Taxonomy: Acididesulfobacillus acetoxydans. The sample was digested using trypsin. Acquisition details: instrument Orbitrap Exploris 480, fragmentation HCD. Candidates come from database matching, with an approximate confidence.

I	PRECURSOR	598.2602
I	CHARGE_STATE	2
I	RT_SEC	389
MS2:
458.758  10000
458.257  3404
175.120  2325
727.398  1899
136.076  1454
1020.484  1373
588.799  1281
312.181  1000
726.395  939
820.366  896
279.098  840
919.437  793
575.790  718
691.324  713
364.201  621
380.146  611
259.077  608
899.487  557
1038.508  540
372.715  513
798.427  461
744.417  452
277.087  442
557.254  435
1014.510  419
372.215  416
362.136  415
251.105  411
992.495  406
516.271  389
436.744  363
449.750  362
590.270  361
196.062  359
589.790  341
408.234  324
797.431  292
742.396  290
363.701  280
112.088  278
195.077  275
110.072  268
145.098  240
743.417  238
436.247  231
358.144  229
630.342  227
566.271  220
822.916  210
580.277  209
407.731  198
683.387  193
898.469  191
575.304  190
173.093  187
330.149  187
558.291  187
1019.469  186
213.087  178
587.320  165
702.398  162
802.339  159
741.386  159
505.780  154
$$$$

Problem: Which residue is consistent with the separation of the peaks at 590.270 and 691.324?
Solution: The interval measures 101.054 and matches threonine (T), residue mass 101.048.

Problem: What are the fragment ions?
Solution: 110.072 (immonium H) | 112.088 (immonium R-17) | 136.076 (immonium Y) | 175.120 (y(1)) | 213.087 (b(2)-64) | 259.077 (b(2)-18) | 277.087 (b(2)) | 312.181 (y(2)) | 358.144 (b(3)-18) | 362.136 (int. TYD-18) | 380.146 (int. TYD) | 590.270 (y(4)) | 691.324 (y(5)) | 820.366 (y(6)) | 919.437 (y(7))

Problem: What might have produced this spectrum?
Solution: EM(ox)VETYDHR - firm

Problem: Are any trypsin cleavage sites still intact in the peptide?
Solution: There are none.

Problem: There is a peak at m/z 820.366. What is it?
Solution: The m/z 820.366 peak is y(6), meaning the last 6 residues (ETYDHR), charge 1+.

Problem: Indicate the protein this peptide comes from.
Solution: Aminotransferase (DEACI_1965, A0A8S0VXT4), residues 288 to 296.